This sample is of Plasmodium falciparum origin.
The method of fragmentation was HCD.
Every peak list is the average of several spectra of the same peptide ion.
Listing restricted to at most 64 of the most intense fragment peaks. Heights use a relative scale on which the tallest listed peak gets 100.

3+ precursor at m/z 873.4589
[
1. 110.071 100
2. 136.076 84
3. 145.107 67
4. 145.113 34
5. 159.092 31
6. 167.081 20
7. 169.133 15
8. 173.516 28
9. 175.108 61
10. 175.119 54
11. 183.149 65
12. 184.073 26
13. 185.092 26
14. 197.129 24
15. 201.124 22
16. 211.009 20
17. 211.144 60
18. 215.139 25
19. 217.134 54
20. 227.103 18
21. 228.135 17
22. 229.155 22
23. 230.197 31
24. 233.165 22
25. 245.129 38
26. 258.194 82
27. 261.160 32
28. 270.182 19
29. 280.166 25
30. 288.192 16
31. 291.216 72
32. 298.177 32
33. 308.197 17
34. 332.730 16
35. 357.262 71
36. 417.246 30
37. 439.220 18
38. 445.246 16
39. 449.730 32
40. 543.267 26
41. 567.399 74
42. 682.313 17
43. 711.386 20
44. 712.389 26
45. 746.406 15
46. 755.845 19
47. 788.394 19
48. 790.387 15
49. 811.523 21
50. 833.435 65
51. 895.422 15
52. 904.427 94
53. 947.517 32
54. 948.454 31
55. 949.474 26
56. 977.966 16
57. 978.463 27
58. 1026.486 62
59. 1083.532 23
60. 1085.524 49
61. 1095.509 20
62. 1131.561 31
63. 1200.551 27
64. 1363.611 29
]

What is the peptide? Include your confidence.
[iTRAQ4plex]-IVPLPFPSLFYDHDSSLELER
Posterior probability: 99%
Other candidates: none found

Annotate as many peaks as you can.
110.071  H immonium
904.427  y15++
136.076  Y immonium
258.194  b1
567.399  b4
357.262  b2
145.107  tag ion
833.435  y7
183.149  int. PL-CO
1026.486  y17++
211.144  int. PL
217.134  int. PF-CO
175.119  y1
1085.524  y9
245.129  int. PF
298.177  int. PSL
261.160  int. LF
1131.561  y19++
230.197  a1
948.454  y8
417.246  y3
1363.611  y11
978.463  y16++ isotope
1200.551  y10
543.267  y9++
949.474  y8 isotope
185.092  int. PS
280.166  int. PSL-H2O
197.129  int. VP
233.165  int. LF-CO
201.124  int. SL
811.523  b6
167.081  int. PS-H2O
755.845  y12++
682.313  y11++
308.197  int. PLP
977.966  y16++
445.246  int. FPSL
169.133  int. VP-CO
895.422  y15-H2O++
746.406  y6

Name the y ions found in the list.
y1, y3, y6, y7, y8, y9, y10, y11, y12, y15, y16, y17 and y19.